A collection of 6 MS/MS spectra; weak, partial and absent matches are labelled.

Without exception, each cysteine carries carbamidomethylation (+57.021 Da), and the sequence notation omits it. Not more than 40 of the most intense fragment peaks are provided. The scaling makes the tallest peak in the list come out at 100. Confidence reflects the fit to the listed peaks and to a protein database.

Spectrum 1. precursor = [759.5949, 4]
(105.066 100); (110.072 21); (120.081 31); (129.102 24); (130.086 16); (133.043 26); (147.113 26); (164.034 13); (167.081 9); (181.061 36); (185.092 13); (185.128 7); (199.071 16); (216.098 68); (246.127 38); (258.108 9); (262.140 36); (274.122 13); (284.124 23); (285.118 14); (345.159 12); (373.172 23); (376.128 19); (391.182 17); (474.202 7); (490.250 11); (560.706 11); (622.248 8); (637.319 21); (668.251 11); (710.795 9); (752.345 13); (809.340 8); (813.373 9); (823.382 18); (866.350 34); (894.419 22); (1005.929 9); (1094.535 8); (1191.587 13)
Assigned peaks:
147.113 → y1 +K
262.140 → y2 +D
391.182 → y3 +E
490.250 → y4 +V
637.319 → y5 +F
752.345 → y6 +D
823.382 → y7 +A
894.419 → y8 +A
1094.535 → y10 +SI
1191.587 → y11 +P
216.098 → b2 +SQ
376.128 → b3 +C
668.251 → b11²⁺
866.350 → b15²⁺
129.102 → y1-H2O
130.086 → y1-NH3
373.172 → y3-H2O
199.071 → b2-NH3
1005.929 → b18-H2O²⁺
167.081 → int(PS-H2O)
185.092 → int(PS)
185.128 → int(LA)
246.127 → int(CL-CO)
258.108 → int(AAD)
274.122 → int(CL)
284.124 → int(PAD)
345.159 → int(CLA)
110.072 → Imm-H
120.081 → Imm-F
133.043 → Imm-C(cam)
Suggested sequence: SQCLAEIEHDNIPADLPSIAADFVEDK + a calcium ion in place of two protons (+37.947 Da) (site open) (90%)

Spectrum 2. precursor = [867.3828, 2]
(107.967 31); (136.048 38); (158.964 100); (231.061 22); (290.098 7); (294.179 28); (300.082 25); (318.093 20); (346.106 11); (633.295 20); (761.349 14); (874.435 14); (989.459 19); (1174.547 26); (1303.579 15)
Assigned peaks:
633.295 → y5
761.349 → y6 +Q
874.435 → y7 +L
989.459 → y8 +D
1174.547 → y10 +GQ
1303.579 → y11 +E
231.061 → b2 +DD
318.093 → b3 +S
300.082 → b3-H2O
290.098 → a3
Suggested sequence: DDSLEGQDLQSENQR (99%)

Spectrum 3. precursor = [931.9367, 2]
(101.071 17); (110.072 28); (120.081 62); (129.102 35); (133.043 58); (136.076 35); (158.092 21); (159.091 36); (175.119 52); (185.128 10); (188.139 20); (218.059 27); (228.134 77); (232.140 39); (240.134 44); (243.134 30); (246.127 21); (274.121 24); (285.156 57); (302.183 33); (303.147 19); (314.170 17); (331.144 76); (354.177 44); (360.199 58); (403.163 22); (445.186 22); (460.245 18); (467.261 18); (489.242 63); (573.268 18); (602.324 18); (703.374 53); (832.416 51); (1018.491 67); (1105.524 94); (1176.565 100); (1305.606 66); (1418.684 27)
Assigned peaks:
175.119 → y1 +R
232.140 → y2 +G
360.199 → y3 +Q
489.242 → y4 +E
602.324 → y5 +I
703.374 → y6 +T
832.416 → y7 +E
1018.491 → y8 +W
1105.524 → y9 +S
1176.565 → y10 +A
1305.606 → y11 +E
1418.684 → y12 +L
228.134 → b2 +(+43.01)-AL
285.156 → b3 +G
445.186 → b4 +C
158.092 → y1-NH3
218.059 → int(GC)
243.134 → int(LE)
246.127 → int(CL-CO)
274.121 → int(CL)
314.170 → int(LEA)
331.144 → int(LGC)
403.163 → int(CLE)
101.071 → Imm-Q
133.043 → Imm-C(cam)
159.091 → Imm-W
Suggested sequence: (+43.01)-ALGCLEASWETIEQGR (80%)

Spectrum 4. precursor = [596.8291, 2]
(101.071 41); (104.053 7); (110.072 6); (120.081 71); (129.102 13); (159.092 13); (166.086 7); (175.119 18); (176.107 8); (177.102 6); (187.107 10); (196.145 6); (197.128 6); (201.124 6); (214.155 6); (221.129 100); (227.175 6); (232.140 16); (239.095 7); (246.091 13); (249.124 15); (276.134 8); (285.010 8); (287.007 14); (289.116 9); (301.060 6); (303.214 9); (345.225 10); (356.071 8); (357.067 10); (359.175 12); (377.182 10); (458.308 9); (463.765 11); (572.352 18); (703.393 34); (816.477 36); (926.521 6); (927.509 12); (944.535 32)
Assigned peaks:
175.119 → y1 +R
232.140 → y2 +G
345.225 → y3 +L
458.308 → y4 +L
572.352 → y5 +N
703.393 → y6 +M
816.477 → y7 +L
944.535 → y8 +Q
249.124 → b2 +TF
377.182 → b3 +Q
927.509 → y8-NH3
359.175 → b3-H2O
221.129 → a2
227.175 → int(LL)
246.091 → int(MN)
276.134 → int(FQ)
101.071 → Imm-Q
104.053 → Imm-M
120.081 → Imm-F
Suggested sequence: TFQLMNLLGR (99%)

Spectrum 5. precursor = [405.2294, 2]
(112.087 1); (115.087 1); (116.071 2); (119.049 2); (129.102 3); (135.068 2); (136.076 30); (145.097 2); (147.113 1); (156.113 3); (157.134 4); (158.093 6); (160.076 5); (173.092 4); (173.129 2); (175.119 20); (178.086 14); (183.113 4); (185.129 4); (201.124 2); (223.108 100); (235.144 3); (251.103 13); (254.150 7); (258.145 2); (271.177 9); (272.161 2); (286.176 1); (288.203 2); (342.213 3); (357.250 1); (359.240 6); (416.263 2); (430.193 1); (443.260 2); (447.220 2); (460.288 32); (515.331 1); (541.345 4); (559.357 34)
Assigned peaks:
175.119 → y1 +R
288.203 → y2 +I
359.240 → y3 +A
460.288 → y4 +T
559.357 → y5 +V
251.103 → b2 +SY
158.093 → y1-NH3
271.177 → y2-NH3
342.213 → y3-NH3
443.260 → y4-NH3
541.345 → y5-H2O
223.108 → a2
145.097 → int(TA-CO)
157.134 → int(AI-CO)
173.092 → int(TA)
173.129 → int(VT-CO)
183.113 → int(VT-H2O)
185.129 → int(AI)
201.124 → int(VT)
254.150 → int(VTA-H2O)
272.161 → int(VTA)
286.176 → int(TAI)
112.087 → Imm-R-NH3
136.076 → Imm-Y
Suggested sequence: SYVTAIR (99%)

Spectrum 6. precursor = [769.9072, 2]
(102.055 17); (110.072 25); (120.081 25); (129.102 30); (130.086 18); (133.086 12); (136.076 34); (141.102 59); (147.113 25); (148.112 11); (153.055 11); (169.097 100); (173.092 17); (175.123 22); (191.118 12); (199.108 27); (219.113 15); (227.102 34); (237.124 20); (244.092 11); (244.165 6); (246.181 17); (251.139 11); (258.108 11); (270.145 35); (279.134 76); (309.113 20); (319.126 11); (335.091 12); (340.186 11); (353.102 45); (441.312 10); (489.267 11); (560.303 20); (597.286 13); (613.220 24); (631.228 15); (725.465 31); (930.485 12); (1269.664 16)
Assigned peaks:
147.113 → y1 +K
246.181 → y2 +V
489.267 → y4 +NE
560.303 → y5 +A
930.485 → y8 +QEI
1269.664 → y11 +PEI
169.097 → b2 +PA
270.145 → b3 +T
129.102 → y1-H2O
130.086 → y1-NH3
141.102 → a2
340.186 → int(PEI)
597.286 → int(PEIQE)
102.055 → Imm-E
Suggested sequence: PATPEIQEIANEVK (99%)

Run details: Organism of origin: Rattus norvegicus. Proteolytic enzyme: trypsin.